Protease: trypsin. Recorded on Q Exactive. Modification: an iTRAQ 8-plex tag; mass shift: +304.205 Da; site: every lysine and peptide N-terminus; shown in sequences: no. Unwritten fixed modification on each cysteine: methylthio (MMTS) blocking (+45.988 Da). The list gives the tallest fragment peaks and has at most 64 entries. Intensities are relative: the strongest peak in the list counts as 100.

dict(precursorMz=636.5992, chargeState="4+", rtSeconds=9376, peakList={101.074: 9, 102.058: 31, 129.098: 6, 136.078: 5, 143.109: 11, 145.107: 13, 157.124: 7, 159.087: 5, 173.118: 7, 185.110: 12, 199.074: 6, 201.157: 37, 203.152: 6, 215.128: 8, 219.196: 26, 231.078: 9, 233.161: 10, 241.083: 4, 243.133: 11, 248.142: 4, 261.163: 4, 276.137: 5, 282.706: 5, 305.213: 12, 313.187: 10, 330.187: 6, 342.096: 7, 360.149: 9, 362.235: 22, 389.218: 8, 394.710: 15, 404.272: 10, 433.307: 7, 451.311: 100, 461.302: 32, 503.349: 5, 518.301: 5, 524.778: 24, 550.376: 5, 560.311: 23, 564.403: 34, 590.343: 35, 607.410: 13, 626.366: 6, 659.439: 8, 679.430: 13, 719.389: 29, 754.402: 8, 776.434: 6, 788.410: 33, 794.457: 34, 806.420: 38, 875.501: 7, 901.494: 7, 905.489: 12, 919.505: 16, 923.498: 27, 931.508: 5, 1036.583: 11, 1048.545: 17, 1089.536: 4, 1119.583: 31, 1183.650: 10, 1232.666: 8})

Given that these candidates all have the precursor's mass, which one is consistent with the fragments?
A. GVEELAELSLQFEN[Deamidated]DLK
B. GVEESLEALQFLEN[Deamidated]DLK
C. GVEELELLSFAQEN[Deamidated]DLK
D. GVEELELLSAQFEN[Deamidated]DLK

Candidate B. Count the b and y ions that match: 11 for A, 16 for B, 10 for C and 10 for D.

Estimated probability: 99%
Peak assignments:
806.420  b(5)
590.343  b(3)
794.457  y(4)
564.403  y(2)
788.410  b(5)-18
461.302  b(2)
1119.583  b(8)
719.389  b(4)
923.498  y(5)
362.235  b(1)
1048.545  b(7)
919.505  b(6)
679.430  y(3)
305.213  whole tag
905.489  y(5)-18
243.133  internal-LE
1036.583  y(6)
313.187  internal-ALQ
1183.650  y(7)
389.218  y(4)-17^2
1232.666  b(9)
433.307  a(2)
901.494  b(6)-18
276.137  internal-QF
282.706  y(2)^2
248.142  internal-QF-28